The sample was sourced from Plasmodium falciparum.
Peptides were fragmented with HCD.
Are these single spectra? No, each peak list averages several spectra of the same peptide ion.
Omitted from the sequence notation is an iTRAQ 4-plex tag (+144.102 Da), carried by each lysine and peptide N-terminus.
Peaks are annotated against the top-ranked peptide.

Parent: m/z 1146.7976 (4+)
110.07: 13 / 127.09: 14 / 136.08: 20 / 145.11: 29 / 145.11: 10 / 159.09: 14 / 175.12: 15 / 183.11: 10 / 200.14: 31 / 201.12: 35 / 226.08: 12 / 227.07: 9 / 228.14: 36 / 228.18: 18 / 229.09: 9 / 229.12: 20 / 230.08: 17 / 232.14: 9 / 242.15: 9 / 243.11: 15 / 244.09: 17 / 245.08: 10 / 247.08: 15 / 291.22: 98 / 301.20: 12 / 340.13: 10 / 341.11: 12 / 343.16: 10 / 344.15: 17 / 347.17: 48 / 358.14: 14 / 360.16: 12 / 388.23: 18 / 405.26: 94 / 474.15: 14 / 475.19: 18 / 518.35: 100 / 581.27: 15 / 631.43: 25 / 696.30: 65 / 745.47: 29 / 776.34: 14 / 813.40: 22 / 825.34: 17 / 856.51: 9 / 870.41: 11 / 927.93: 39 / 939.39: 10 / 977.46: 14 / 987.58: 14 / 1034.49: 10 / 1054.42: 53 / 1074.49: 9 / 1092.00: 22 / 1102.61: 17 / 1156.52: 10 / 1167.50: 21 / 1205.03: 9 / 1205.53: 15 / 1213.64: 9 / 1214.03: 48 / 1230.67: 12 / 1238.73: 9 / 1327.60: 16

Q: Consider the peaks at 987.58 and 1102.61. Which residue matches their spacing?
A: The interval measures 115.03 and matches aspartate (D), residue mass 115.03.

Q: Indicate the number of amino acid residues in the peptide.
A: 35 residues long.

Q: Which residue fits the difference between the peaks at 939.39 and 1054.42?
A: The spacing of 115.03 matches aspartate (D), whose residue mass is 115.03.

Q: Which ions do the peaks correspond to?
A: 518.35 is y3, 291.22 is y1, 405.26 is y2, 696.30 is b5, 1054.42 is b8, 1214.03 is b18++, 347.17 is b2, 927.93 is b13++, 228.14 is IN internal, 201.12 is DI-CO internal, 200.14 is IN-CO internal, 145.11 is cleaved tag, 745.47 is y5, 631.43 is y4, 1092.00 is b16++, 813.40 is b11++, 1167.50 is b9, 229.12 is DI internal, 388.23 is y2-NH3, 475.19 is MDLD internal, 230.08 is ND internal, 825.34 is b6, 1102.61 is y8, 244.09 is EN internal, 344.15 is DLD internal, 1327.60 is b20++, 581.27 is b4, 1205.53 is b18-NH3++, 243.11 is NQ internal, 247.08 is MD internal, 159.09 is imm. W, 977.46 is b14++, 987.58 is y7, 474.15 is DEND internal, 358.14 is QDN internal, 226.08 is EN-H2O internal, 1230.67 is y9, 360.16 is IMD internal, 870.41 is b12++, 1034.49 is b15++, 245.08 is DE internal, 343.16 is NDI internal, 939.39 is b7, 1156.52 is b17++, 227.07 is DE-H2O internal, 242.15 is IQ internal, 856.51 is y6-NH3, 232.14 is b1, 1205.03 is b18-H2O++, 1213.64 is y9-NH3

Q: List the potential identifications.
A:
#1 SDFSDENDIWKNDVNDEDINIMDLDIQDNQNILNK (secure)

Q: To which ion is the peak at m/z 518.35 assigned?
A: You are looking at y3 at m/z 518.35, which corresponds to the last 3 residues (LNK), charge 1+.

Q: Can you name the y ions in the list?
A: y1, y2, y3, y4, y5, y7, y8 and y9.

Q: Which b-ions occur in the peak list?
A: b1, b2, b4, b5, b6, b7, b8, b9, b11, b12, b13, b14, b15, b16, b17, b18 and b20.